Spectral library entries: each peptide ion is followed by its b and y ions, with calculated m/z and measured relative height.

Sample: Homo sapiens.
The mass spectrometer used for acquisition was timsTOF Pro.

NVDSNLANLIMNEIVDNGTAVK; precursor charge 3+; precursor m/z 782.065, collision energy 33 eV
[645.822,69] "y12++" | [704.357,100] "y7" | [714.342,66] "b7" | [803.426,46] "y8" | [828.385,60] "b8" |
[916.510,56] "y9" | [941.469,17] "b9" | [1054.553,52] "b10" | [1159.595,50] "y11"

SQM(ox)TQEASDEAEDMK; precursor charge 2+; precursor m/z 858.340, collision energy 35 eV
[393.180,46] "y3" | [464.181,100] "b4" | [522.223,15] "y4" | [593.260,66] "y5" | [721.282,64] "b6" |
[995.399,37] "y9" | [1353.547,7] "y12"

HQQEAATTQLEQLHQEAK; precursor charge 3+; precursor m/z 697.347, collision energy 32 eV
[491.751,39] "y8++" | [498.231,100] "b9++" | [523.226,64] "b4" | [594.263,78] "b5" | [612.310,38] "y5" |
[612.323,92] "y10++" | [665.300,98] "b6" | [725.394,83] "y6" | [853.453,59] "y7" | [982.495,22] "y8"

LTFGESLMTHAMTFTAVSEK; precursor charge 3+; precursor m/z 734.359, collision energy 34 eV
[215.139,50] "b2" | [363.187,86] "y3" | [462.256,58] "y4" | [507.252,32] "y9++" | [533.293,49] "y5" |
[548.271,34] "b5" | [594.790,79] "b11++" | [611.300,34] "y11++" | [634.341,40] "y6" | [635.304,37] "b6" |
[661.824,50] "y12++" | [727.344,30] "y13++" | [783.886,54] "y14++" | [827.402,59] "y15++" | [870.410,69] "b16++" |
[882.457,29] "y8" | [891.924,100] "y16++" | [920.434,29] "y17++" | [993.969,38] "y18++" | [1013.497,35] "y9" |
[1044.492,54] "y19++" | [1084.534,6] "y10" | [1221.593,54] "y11"

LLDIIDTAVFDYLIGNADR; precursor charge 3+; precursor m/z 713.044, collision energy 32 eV
[342.202,65] "b3" | [532.247,54] "y5" | [645.331,100] "y6" | [683.397,14] "b6" | [758.416,35] "y7"

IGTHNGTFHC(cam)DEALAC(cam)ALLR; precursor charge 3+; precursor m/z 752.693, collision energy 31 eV
[288.203,41] "y2" | [401.287,55] "y3" | [409.219,43] "b4" | [472.324,75] "y4" | [563.248,64] "b10++" |
[580.284,48] "b6" | [632.355,72] "y5" | [685.283,100] "b12++" | [703.392,54] "y6" | [714.840,28] "y12++" |
[720.802,85] "b13++" | [777.344,90] "b14++" | [812.862,34] "b15++" | [816.476,30] "y7" | [828.400,39] "b8" |
[867.409,83] "y15++" | [887.513,48] "y8" | [924.430,68] "y16++" | [928.396,56] "b17++" | [992.959,41] "y17++" |
[1016.556,34] "y9" | [1131.583,41] "y10"